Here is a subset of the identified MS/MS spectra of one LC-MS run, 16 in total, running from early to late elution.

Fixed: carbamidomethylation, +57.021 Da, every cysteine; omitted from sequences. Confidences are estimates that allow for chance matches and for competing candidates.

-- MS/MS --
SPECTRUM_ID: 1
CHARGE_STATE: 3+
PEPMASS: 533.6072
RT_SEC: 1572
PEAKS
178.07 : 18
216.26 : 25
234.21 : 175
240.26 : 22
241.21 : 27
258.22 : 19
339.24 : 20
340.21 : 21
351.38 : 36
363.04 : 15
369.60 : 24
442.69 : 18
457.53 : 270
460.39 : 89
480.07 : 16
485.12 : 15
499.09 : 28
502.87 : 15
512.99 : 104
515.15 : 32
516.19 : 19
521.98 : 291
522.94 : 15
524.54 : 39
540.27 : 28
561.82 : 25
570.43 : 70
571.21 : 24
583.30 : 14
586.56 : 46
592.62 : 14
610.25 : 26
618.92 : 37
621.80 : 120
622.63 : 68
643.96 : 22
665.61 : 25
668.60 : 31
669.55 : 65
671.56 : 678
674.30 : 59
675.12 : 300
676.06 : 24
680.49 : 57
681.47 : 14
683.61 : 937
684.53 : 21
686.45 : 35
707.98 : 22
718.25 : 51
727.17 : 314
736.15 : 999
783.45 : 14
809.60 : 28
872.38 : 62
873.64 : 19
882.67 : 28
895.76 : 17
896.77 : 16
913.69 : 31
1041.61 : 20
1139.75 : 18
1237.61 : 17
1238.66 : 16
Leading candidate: KEVAEEPAREPESK
Conf.: 0.99
Species: Phaseolus vulgaris; Residues whose order the peaks leave open: A8-E10
Interpreted peaks:
ion	m/z
y2+	234.21
y4+	460.39
y8+	913.69
y8++	457.53
y9++	521.98
y10++	586.56
y11++	621.80
y12++	671.56
y13++	736.15
b6+	686.45
b7+	783.45
b10++	570.43
b11++	618.92
b12++	683.61
b13++	727.17
y2-H2O+	216.26
y9-H2O++	512.99
b2-H2O+	240.26
b2-NH3+	241.21
b3-NH3+	340.21
b5-NH3+	540.27
b6-NH3+	669.55

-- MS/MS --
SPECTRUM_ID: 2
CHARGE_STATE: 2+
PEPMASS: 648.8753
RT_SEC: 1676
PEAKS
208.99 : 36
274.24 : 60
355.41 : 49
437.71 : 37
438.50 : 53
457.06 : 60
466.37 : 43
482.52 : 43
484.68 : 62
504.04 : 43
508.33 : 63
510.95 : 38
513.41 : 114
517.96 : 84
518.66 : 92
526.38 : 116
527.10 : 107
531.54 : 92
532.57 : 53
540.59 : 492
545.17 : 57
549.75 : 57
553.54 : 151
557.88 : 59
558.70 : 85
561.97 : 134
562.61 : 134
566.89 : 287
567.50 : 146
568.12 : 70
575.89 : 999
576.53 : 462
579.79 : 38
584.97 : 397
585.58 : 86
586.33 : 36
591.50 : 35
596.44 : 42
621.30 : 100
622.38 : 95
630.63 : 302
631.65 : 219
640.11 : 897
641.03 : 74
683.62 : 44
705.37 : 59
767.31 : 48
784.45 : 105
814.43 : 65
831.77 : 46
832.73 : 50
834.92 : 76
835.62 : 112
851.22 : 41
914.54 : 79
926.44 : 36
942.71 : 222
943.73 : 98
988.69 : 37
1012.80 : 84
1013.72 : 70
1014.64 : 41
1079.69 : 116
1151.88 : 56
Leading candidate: KRVETSLQHAK
Conf.: 0.99
Residues whose order the peaks leave open: V3-E4, T5-L7, A10-K11
Interpreted peaks:
ion	m/z
y3+	355.41
y7+	784.45
y9+	1012.80
y10++	584.97
b4+	513.41
b7+	814.43
b8+	942.71
b9+	1079.69
b9++	540.59
y4-NH3+	466.37
b10++ or y10-H2O++	575.89
precursor-H2O++	640.11
b8+ M+1	943.73

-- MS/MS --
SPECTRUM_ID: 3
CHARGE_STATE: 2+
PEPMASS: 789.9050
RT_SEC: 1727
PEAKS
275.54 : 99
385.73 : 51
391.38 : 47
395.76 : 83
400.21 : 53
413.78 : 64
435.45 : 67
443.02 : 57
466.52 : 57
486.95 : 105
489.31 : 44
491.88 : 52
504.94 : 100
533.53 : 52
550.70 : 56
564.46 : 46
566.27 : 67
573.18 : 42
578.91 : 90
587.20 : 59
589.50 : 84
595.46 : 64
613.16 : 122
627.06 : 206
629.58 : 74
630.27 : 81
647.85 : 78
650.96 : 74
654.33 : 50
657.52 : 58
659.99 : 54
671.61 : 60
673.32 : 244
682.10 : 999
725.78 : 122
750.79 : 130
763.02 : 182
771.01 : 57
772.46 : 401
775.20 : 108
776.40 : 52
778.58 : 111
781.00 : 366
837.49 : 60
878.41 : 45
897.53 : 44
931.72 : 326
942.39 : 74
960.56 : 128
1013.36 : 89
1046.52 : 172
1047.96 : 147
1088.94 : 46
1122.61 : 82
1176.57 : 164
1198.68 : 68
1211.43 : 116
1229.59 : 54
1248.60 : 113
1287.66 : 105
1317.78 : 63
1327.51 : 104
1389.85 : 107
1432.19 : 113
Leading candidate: TDSNDDKTISVAGKK
Conf.: 0.99
Species: Rhizobium leguminosarum; Residues whose order the peaks leave open: T1-D2, S3-D5, K7-I9, S10-V11, A12-G13
Interpreted peaks:
ion	m/z
y2+	275.54
y6+	589.50
y9+	931.72
y9++	466.52
y10+	1046.52
y13++	682.10
b11+	1176.57
b4-H2O+	400.21
b6-H2O+	630.27
b12-H2O+	1229.59
b13-NH3+	1287.66
precursor-H2O++	781.00

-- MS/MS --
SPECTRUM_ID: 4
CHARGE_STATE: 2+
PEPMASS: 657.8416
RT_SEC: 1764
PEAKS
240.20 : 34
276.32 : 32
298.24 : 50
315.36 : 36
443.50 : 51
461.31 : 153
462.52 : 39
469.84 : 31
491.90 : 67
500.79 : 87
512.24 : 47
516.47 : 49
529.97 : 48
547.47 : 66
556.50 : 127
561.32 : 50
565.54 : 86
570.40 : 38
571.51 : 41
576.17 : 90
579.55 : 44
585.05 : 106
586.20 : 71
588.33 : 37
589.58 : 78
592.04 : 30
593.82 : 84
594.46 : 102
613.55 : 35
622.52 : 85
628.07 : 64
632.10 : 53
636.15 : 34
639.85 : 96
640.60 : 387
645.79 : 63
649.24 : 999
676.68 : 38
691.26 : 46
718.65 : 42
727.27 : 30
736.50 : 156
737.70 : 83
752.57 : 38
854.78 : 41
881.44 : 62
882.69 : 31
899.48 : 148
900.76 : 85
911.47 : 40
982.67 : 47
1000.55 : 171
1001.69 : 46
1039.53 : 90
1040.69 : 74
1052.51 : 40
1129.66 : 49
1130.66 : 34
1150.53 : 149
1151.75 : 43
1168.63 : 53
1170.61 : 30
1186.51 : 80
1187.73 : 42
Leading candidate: ANETYFKGKEK
Conf.: 0.99
Residues whose order the peaks leave open: F6-K7
Interpreted peaks:
ion	m/z
y2+	276.32
y4+	461.31
y6+	736.50
y7+	899.48
y8+	1000.55
y8++	500.79
y9+	1129.66
y9++	565.54
y10++	622.52
b8+	911.47
b9+	1039.53
b10+	1168.63
b10++	585.05
y7-H2O+	881.44
y9-H2O++	556.50
b3-NH3+	298.24
b5-H2O+	561.32
b10-H2O+	1150.53
precursor-H2O++	649.24
y8+ M+1	1001.69
b9+ M+1	1040.69
y9+ M+1	1130.66

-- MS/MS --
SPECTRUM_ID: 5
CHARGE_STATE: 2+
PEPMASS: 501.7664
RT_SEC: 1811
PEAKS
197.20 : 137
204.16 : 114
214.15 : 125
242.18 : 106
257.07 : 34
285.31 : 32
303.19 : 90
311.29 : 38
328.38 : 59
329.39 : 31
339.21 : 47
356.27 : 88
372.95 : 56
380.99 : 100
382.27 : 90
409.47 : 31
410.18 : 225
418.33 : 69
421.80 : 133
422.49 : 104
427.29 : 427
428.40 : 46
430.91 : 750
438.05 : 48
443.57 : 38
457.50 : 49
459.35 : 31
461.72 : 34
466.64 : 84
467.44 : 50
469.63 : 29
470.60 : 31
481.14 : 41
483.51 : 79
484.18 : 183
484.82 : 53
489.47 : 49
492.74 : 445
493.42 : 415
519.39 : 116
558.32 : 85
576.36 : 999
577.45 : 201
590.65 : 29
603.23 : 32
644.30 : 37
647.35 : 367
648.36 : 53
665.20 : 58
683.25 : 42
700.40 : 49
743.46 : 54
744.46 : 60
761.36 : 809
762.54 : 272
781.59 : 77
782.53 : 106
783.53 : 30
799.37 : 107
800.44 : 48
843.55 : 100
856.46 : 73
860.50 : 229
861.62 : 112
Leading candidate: AAVNAGTDVGK
Conf.: 0.99
Species: Rhizobium leguminosarum; Residues whose order the peaks leave open: none
Interpreted peaks:
ion	m/z
y2+	204.16
y3+	303.19
y4+	418.33
y5+	519.39
y6+	576.36
y7+	647.35
y8+	761.36
y9+	860.50
y9++	430.91
b3+	242.18
b4+	356.27
b5+	427.29
b6+	484.18
b8+	700.40
b9+	799.37
b10+	856.46
y3-H2O+	285.31
y6-H2O+	558.32
y8-H2O+	743.46
y8-NH3+	744.46
b4-NH3+	339.21
b5-NH3+	410.18
b8-NH3+	683.25
a3+	214.15
precursor-H2O++	492.74
b5+ M+1	428.40
y6+ M+1	577.45
y7+ M+1	648.36
y8+ M+1	762.54
b9+ M+1	800.44
y9+ M+1	861.62

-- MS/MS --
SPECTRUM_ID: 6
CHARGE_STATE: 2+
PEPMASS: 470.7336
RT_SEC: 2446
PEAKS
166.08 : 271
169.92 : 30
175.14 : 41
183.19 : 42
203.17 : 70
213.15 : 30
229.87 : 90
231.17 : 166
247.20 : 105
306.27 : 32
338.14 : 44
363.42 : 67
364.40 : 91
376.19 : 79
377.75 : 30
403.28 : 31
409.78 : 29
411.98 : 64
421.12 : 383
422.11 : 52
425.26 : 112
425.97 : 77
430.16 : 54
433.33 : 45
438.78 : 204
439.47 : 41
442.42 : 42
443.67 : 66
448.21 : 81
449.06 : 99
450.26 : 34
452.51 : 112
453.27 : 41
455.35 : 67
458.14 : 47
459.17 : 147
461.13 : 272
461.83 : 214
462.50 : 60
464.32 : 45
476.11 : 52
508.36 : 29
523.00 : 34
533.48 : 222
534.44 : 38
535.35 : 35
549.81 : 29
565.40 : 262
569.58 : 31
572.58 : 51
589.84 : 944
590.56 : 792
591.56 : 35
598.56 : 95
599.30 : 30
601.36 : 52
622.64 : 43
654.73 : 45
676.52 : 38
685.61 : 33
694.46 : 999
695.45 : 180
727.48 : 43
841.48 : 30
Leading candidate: VM[Oxidation]EGSFVR
Conf.: 0.98
Species: Rhizobium leguminosarum; Residues whose order the peaks leave open: S5-V7
Interpreted peaks:
ion	m/z
y1+	175.14
y4+	508.36
y5+	565.40
y6+	694.46
y7+	841.48
b2+	247.20
b3+	376.19
b4+	433.33
y3-H2O+	403.28
y7++ or y3+	421.12
precursor-H2O++	461.83
y6+ M+1	695.45

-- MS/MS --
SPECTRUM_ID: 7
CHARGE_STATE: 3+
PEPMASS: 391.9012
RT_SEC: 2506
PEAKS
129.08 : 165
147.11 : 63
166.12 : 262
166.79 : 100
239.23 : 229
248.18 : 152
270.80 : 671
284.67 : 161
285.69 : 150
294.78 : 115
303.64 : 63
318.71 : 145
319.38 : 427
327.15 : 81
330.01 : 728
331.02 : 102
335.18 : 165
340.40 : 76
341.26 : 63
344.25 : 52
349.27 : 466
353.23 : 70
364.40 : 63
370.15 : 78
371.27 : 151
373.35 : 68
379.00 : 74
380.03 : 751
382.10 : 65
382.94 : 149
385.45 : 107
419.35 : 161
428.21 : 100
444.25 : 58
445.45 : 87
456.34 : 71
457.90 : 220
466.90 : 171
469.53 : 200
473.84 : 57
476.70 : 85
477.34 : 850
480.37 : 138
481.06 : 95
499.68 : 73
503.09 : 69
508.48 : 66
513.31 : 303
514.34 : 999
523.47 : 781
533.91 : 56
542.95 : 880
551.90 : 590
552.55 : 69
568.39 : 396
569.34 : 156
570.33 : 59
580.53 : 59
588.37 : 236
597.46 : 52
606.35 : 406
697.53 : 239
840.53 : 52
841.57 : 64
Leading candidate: AGLKVVESAATK
Conf.: 0.99
Residues whose order the peaks leave open: S8-A9
Interpreted peaks:
ion	m/z
y1+	147.11
y2+	248.18
y3+	319.38
y5+	477.34
y5++	239.23
y6+	606.35
y6++	303.64
y9++	466.90
y10++	523.47
y11++	551.90
b2+	129.08
b4+	370.15
b5+	469.53
b6+	568.39
b6++	284.67
b7+	697.53
b7++	349.27
b9++	428.21
b11++	514.34
y4-NH3+	373.35
y6-H2O++	294.78
y9-H2O++	457.90
b9-H2O++	419.35
b6+ M+1	569.34

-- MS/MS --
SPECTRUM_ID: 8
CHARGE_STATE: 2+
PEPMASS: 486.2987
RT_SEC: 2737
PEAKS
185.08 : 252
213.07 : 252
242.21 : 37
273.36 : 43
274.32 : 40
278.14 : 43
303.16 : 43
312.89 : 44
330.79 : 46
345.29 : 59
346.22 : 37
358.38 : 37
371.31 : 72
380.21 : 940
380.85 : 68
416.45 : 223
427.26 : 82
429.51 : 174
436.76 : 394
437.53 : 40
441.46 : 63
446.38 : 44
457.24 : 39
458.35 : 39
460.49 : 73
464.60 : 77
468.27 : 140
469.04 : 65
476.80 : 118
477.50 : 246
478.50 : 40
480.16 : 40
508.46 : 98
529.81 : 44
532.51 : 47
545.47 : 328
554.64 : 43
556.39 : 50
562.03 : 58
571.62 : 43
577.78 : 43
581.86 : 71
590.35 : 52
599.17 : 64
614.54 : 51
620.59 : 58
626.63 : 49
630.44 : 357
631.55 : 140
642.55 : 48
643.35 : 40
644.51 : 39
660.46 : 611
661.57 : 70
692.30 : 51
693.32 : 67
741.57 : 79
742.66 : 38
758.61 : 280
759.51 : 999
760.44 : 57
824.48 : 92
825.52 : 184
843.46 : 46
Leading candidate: VLVDELRK
Conf.: 0.99
Residues whose order the peaks leave open: none
Interpreted peaks:
ion	m/z
y2+	303.16
y3+	416.45
y4+	545.47
y5+	660.46
y6+	759.51
y6++	380.21
y7++	436.76
b2+	213.07
b4+	427.26
b5+	556.39
b7+	825.52
y6-H2O+	741.57
a2+	185.08
precursor-H2O++	477.50
y5+ M+1	661.57
y6-H2O+ M+1	742.66
y6+ M+1	760.44

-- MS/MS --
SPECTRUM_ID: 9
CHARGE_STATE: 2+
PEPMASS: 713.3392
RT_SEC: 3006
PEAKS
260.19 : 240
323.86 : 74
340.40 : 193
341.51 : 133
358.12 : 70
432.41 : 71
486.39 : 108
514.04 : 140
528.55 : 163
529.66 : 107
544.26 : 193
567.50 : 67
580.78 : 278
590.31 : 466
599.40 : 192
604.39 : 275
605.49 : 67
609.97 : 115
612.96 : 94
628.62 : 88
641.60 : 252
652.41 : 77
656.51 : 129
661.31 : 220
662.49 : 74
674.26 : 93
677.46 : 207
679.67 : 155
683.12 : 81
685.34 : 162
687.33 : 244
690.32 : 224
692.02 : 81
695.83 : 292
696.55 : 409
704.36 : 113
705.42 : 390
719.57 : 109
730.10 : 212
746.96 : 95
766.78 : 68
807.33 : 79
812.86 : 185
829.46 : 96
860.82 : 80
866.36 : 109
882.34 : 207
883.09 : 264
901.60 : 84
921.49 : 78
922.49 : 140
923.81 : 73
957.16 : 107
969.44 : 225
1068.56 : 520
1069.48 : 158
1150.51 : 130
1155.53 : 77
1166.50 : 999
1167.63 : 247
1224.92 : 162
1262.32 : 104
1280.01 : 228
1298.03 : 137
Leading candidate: NDQWYDTKDLK
Conf.: 0.99
Species: Rhizobium leguminosarum; Residues whose order the peaks leave open: D2-Q3, Y5-D6, T7-D9, L10-K11
Interpreted peaks:
ion	m/z
y2+	260.19
y5+	604.39
y7+	882.34
y8+	1068.56
y10++	656.51
b3+	358.12
b4+	544.26
b9+	1166.50
b5-NH3+	690.32
precursor-H2O++	704.36
y5+ M+1	605.49
y8+ M+1	1069.48
b9+ M+1	1167.63

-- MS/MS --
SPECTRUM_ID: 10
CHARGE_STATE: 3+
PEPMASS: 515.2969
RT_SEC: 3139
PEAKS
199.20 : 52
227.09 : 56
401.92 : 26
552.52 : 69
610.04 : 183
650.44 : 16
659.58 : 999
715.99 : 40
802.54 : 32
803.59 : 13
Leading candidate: LLVDAGTEGVKVNTK
Conf.: 0.90
Species: Rhizobium leguminosarum; Residues whose order the peaks leave open: A5-K15
Interpreted peaks:
ion	m/z
y11++	552.52
y12++	610.04
y13++	659.58
y14++	715.99
b2+	227.09
a2+	199.20

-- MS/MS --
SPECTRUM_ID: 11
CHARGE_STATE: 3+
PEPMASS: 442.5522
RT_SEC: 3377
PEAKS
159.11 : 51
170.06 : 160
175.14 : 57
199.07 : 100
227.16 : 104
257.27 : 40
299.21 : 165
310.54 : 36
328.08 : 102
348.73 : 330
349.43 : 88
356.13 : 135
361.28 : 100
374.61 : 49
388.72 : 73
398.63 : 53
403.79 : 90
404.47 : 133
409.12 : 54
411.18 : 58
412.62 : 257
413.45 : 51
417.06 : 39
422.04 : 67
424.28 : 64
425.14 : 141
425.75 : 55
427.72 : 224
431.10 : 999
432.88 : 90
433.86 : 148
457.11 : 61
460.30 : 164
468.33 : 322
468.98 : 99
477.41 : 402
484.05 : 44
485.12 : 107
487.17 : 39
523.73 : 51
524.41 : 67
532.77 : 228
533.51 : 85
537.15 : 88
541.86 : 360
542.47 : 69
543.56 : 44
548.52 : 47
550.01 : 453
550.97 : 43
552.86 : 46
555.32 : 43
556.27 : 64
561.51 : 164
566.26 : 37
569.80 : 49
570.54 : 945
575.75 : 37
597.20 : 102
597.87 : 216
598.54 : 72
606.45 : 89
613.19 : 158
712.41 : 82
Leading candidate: WGEEQVHVWR
Conf.: 0.99
Species: Rhizobium leguminosarum; Residues whose order the peaks leave open: none
Interpreted peaks:
ion	m/z
y1+	175.14
y2+	361.28
y3+	460.30
y4+	597.20
y4++	299.21
y5++	348.73
y6++	412.62
y7++	477.41
y8++	541.86
y9++	570.54
b7++	433.86

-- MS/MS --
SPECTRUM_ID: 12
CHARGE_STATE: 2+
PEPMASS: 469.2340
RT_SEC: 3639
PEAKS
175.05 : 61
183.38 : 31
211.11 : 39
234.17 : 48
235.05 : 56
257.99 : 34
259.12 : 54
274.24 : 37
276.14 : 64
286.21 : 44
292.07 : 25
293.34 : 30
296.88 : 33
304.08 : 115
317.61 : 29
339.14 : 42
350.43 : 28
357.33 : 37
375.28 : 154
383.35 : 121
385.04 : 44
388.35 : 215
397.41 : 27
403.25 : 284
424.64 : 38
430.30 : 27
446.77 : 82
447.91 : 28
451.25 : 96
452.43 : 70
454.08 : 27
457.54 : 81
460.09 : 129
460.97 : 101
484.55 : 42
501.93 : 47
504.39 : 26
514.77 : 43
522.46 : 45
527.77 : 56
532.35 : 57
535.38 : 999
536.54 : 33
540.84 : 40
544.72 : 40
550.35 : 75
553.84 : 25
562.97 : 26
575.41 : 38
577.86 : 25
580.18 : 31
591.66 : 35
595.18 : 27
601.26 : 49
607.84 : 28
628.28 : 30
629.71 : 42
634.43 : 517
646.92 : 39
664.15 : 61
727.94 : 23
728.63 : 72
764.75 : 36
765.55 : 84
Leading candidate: DGMVFNVR
Conf.: 0.99
Residues whose order the peaks leave open: D1-G2
Interpreted peaks:
ion	m/z
y1+	175.05
y2+	274.24
y3+	388.35
y4+	535.38
y5+	634.43
y6+	765.55
y6++	383.35
b3+	304.08
b4+	403.25
b5+	550.35
b3-H2O+	286.21
b5-H2O+	532.35
a3+	276.14
a4+	375.28
precursor-H2O++	460.09
y4+ M+1	536.54

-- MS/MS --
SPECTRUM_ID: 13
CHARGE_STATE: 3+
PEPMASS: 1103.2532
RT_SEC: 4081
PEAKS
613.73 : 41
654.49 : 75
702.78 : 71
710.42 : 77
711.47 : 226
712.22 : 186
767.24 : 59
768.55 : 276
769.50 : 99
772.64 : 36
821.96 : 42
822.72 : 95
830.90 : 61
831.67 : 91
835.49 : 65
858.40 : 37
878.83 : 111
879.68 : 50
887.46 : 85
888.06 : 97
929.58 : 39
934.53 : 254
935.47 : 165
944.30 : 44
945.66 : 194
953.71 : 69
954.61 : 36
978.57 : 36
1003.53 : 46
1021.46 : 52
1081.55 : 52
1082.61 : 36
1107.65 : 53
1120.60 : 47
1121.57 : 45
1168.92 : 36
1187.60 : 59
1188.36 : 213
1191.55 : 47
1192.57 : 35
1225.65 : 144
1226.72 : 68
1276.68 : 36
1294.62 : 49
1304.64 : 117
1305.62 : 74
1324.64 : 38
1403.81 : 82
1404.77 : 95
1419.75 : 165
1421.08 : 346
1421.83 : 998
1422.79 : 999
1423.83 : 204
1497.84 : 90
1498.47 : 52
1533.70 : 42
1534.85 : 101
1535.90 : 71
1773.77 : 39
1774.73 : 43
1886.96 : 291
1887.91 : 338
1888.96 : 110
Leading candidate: VYGGRGQTDGEAIDLQLIPVGSGAGKPGAVEPAK
Conf.: 0.90
Species: Rhizobium leguminosarum; Residues whose order the peaks leave open: V1-D9, G10-E11, L15-Q16, G21-S22, G23-K34
Interpreted peaks:
ion	m/z
y12+	1081.55
y14+	1225.65
y15+	1324.64
y16+	1421.83
y16++	711.47
y17+	1534.85
y25++	1187.60
b9+	934.53
b11+	1120.60
b12+	1191.55
b13+	1304.64
b14+	1419.75
b14++	710.42
b16++	830.90
b17+	1773.77
b17++	887.46
b18+	1886.96
y16-H2O+	1403.81
y16-NH3+	1404.77
a13+	1276.68
b9+ M+1	935.47
y12+ M+1	1082.61
b12+ M+1	1192.57
y14+ M+1	1226.72
b13+ M+1	1305.62
y16+ M+1	1422.79
y17+ M+1	1535.90
b17+ M+1	1774.73
b18+ M+1	1887.91

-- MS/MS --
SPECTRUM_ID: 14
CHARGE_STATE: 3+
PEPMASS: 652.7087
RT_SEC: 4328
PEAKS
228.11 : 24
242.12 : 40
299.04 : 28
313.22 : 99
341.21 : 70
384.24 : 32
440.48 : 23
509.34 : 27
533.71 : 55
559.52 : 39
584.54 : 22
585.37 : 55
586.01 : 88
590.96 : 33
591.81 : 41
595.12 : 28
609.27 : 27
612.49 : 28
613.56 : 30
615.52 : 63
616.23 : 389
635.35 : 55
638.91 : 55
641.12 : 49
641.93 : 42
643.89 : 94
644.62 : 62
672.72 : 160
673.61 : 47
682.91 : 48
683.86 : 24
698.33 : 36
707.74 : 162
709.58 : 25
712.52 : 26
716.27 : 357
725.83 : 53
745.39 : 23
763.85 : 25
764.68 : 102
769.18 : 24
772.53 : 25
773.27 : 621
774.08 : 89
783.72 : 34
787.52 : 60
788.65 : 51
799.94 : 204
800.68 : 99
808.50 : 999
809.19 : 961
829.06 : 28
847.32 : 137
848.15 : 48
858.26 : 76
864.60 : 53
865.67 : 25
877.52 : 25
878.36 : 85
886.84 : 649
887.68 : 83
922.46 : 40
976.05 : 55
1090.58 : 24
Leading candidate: IAGVANSLPNIAFVASQRK
Conf.: 0.90
Residues whose order the peaks leave open: I1-A2, P9-K19
Interpreted peaks:
ion	m/z
y11++	616.23
y12++	672.72
y13++	716.27
y14++	773.27
y15++	808.50
y17++	886.84
b3+	242.12
b4+	341.21
a4+	313.22
y15-NH3++ or y15-H2O++	799.94

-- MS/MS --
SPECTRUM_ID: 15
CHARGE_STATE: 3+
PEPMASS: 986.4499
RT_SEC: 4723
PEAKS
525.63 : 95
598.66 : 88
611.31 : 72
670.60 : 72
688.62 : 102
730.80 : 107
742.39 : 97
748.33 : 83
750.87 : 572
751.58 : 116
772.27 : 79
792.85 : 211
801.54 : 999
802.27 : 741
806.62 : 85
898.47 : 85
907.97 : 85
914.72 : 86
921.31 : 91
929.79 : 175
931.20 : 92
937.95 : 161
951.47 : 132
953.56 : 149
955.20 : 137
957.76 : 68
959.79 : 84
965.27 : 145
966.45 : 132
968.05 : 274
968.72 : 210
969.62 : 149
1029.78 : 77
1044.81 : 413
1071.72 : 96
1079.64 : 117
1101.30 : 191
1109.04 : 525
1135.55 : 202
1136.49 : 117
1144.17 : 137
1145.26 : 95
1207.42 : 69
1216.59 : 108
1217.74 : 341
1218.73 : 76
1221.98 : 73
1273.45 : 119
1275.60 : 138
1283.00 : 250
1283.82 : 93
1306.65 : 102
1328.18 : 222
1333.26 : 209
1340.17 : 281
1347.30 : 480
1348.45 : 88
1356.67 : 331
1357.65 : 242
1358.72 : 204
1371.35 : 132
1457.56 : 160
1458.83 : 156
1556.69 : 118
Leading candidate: RVFNAVDANNDGKVTPEEMQAFMQDM
Conf.: 0.99
Species: Rhizobium leguminosarum; Residues whose order the peaks leave open: R1-D7, A8-N10, P16-E17, E18-M19, Q20-A21, D25-M26
Interpreted peaks:
ion	m/z
y11+	1356.67
y12+	1457.56
y13+	1556.69
b7+	802.27
b10+	1101.30
b11+	1216.59
b12+	1273.45
b14++	750.87
b15++	801.54
b17++	914.72
b19++	1044.81
b21++	1144.17
b22++	1217.74
b23++	1283.00
b24++	1347.30
y11+ M+1	1357.65

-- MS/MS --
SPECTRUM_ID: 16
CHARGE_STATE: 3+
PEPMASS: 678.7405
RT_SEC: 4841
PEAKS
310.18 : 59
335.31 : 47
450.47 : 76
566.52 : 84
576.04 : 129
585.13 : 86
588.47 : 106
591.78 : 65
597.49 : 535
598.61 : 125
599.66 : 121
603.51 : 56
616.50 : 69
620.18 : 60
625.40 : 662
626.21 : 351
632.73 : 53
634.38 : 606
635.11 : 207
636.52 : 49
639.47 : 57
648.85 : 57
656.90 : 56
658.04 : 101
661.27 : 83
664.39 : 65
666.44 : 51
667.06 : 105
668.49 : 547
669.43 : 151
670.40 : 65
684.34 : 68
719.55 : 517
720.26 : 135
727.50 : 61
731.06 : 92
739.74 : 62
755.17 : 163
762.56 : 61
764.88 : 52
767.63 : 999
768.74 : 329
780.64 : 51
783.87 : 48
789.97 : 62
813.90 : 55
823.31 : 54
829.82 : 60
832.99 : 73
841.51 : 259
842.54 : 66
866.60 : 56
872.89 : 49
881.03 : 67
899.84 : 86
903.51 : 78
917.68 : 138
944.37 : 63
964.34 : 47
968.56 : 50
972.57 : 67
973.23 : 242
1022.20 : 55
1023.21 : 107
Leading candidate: VTIERLEPETVVAPLLVR
Conf.: 0.99
Species: Rhizobium leguminosarum; Residues whose order the peaks leave open: V1-T2, I3-E7, P8-T10, P14-L16, V17-R18
Interpreted peaks:
ion	m/z
y5+	597.49
y6+	668.49
y7+	767.63
y8+	866.60
y16++	917.68
b7+	841.51
b10++	585.13
b11++	634.38
b13++	719.55
b16++	881.03
y11-H2O++	588.47
b10-H2O++	576.04
b11-H2O++	625.40
y5+ M+1	598.61
y6+ M+1	669.43
y7+ M+1	768.74
b7+ M+1	842.54

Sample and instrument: Conditions of this sample: material: root nodule bacteroids. For digestion, trypsin was used. Spectra were recorded on LTQ Orbitrap using CID fragmentation. The fragment scans are low resolution (about ±0.5 m/z).